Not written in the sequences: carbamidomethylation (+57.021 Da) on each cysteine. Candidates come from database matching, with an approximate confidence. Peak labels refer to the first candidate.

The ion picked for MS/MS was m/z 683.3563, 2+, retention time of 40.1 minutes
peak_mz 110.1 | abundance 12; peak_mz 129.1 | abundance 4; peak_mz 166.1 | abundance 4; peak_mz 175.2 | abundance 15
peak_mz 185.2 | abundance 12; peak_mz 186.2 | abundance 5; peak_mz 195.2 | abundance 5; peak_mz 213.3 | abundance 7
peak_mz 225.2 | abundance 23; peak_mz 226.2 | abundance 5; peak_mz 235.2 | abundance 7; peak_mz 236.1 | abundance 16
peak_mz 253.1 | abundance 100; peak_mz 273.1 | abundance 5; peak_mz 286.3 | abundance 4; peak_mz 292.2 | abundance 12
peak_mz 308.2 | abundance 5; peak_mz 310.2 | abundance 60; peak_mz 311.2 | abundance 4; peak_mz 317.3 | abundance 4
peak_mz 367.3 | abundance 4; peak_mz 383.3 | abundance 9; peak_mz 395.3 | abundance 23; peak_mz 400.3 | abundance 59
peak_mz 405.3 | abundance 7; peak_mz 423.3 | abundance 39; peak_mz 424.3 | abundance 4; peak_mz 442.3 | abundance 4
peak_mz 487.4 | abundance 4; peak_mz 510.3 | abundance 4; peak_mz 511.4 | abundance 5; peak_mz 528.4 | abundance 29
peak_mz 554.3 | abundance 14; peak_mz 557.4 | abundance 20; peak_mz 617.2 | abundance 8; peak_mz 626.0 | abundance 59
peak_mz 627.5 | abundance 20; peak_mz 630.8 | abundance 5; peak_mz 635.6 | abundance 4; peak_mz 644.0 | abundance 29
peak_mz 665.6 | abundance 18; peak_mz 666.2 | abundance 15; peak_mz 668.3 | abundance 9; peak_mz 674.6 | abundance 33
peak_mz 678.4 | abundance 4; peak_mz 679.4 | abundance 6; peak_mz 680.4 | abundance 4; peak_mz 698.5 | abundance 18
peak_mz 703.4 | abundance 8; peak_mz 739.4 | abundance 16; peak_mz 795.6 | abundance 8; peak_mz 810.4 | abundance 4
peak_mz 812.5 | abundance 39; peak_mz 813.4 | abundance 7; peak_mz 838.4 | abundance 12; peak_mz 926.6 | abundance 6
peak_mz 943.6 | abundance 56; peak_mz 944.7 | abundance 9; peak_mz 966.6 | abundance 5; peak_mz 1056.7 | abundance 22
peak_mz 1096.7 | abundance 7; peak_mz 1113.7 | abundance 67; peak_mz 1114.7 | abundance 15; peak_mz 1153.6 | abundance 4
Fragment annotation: 175.2 [y1 +R], 400.3 [y3 +PQ], 528.4 [y4 +K], 627.5 [y5 +V], 698.5 [y6 +A], 812.5 [y7 +N], 943.6 [y8 +M], 1056.7 [y9 +L], 1113.7 [y10 +G], 557.4 [y10++], 626.0 [y11++ +H], 253.1 [b2 +DH], 310.2 [b3 +G], 423.3 [b4 +L], 554.3 [b5 +M], 668.3 [b6 +N], 739.4 [b7 +A], 838.4 [b8 +V], 966.6 [b9 +K], 286.3 [y2-NH3], 383.3 [y3-NH3], 510.3 [y4-H2O], 511.4 [y4-NH3], 795.6 [y7-NH3], 926.6 [y8-NH3], 1096.7 [y10-NH3], 235.2 [b2-H2O], 236.1 [b2-NH3], 292.2 [b3-H2O], 405.3 [b4-H2O], 225.2 [a2], 395.3 [a4], 810.4 [a8], 674.6 [precursor-H2O++], 110.1 [immonium H], 424.3 [b4 iso1], 813.4 [y7 iso1], 944.7 [y8 iso1], 1114.7 [y10 iso1]
Candidate: DHGLMNAVKPQR
Probability: 0.99
Other candidates: none in contention
Mods: none | Calculated monoisotopic mass: 1364.6983 Da | Error: -0.2 ppm | Cleavages seen: 10 of 11 | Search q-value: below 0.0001 | Precursor neutral mass: 1364.698 Da | Order taken from the database: P10-Q11

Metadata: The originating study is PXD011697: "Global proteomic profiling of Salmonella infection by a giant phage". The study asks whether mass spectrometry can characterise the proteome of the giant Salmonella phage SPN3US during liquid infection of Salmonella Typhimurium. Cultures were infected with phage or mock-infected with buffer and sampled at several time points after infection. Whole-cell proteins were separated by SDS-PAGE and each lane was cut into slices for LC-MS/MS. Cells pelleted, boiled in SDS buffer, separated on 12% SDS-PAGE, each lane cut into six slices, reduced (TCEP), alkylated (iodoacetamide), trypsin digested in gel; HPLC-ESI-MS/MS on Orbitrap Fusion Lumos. Enzymatic digestion was performed using trypsin. Acquisition instrument: Orbitrap Fusion Lumos. Low-resolution MS/MS; allow 0.5 m/z on fragment masses.